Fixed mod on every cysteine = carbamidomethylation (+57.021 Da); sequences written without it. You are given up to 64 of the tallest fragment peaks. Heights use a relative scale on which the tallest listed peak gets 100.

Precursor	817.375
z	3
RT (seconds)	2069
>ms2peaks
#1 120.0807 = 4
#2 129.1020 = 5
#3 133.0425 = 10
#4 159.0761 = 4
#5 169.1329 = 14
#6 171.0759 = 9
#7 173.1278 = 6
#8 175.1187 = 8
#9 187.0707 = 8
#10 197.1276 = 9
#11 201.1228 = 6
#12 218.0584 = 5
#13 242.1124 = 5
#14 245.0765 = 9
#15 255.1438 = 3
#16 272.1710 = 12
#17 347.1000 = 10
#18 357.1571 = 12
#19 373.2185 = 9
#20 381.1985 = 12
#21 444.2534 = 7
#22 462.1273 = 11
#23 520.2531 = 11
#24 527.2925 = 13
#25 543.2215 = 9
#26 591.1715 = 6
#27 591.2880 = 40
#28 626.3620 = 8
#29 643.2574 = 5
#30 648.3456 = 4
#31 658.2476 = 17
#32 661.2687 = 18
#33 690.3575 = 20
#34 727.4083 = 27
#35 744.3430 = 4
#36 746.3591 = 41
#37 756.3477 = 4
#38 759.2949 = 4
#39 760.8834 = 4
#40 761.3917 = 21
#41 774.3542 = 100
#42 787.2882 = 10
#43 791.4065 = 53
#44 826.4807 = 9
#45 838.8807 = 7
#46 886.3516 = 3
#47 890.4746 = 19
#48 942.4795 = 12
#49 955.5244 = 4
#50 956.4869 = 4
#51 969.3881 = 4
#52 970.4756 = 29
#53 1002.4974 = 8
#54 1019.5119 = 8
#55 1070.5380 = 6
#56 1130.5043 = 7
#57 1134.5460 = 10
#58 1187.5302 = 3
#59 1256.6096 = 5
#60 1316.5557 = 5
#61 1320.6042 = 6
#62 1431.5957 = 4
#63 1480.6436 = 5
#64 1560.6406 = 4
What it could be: {"RQECSIPVCGQ(deam)DQ(deam)VTVAM(ox)TPR": 0.99}
PTMs: deamidation on Q11, deamidation on Q13 and oxidation on M18 | Monoisotopic mass: 2449.1036 Da | From protein: Prothrombin (F2, P00734) | Taxon: Homo sapiens
Labelled peaks:
| m/z | ion |
|---|---|
| 133.0425 | imm. C(cam) |
| 159.0761 | internal-GQ(deam)-CO |
| 169.1329 | internal-PV-CO |
| 173.1278 | internal-SI-CO |
| 175.1187 | y1 |
| 187.0707 | internal-GQ(deam) |
| 197.1276 | internal-PV |
| 201.1228 | internal-SI |
| 218.0584 | internal-CG |
| 245.0765 | internal-Q(deam)D |
| 255.1438 | y2-NH3 |
| 272.1710 | y2 |
| 347.1000 | internal-CGQ(deam) |
| 357.1571 | internal-PVC |
| 373.2185 | y3 |
| 462.1273 | internal-CGQ(deam)D |
| 520.2531 | y4 |
| 527.2925 | y5-CH4SO |
| 543.2215 | internal-PVCGQ(deam) |
| 591.2880 | y5 |
| 626.3620 | y6-CH4SO |
| 643.2574 | b5-H2O |
| 658.2476 | internal-PVCGQ(deam)D |
| 661.2687 | b5 |
| 690.3575 | y6 |
| 727.4083 | y7-CH4SO |
| 746.3591 | a6 |
| 756.3477 | b6-H2O |
| 774.3542 | b6 |
| 791.4065 | y7 |
| 826.4807 | y8-CH4SO |
| 838.8807 | y15++ |
| 890.4746 | y8 |
| 942.4795 | a8 |
| 955.5244 | y9-CH4SO |
| 970.4756 | b8 |
| 1002.4974 | y9-NH3 |
| 1019.5119 | y9 |
| 1070.5380 | y10-CH4SO |
| 1130.5043 | b9 |
| 1134.5460 | y10 |
| 1187.5302 | b10 |
| 1256.6096 | y12-CH4SO |
| 1320.6042 | y12 |
| 1431.5957 | b12 |
| 1480.6436 | y13 |
| 1560.6406 | b13 |

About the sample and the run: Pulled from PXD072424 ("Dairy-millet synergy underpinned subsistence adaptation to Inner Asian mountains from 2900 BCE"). Species: Homo sapiens. The digestion used trypsin. Note that the instrument was Q Exactive HF.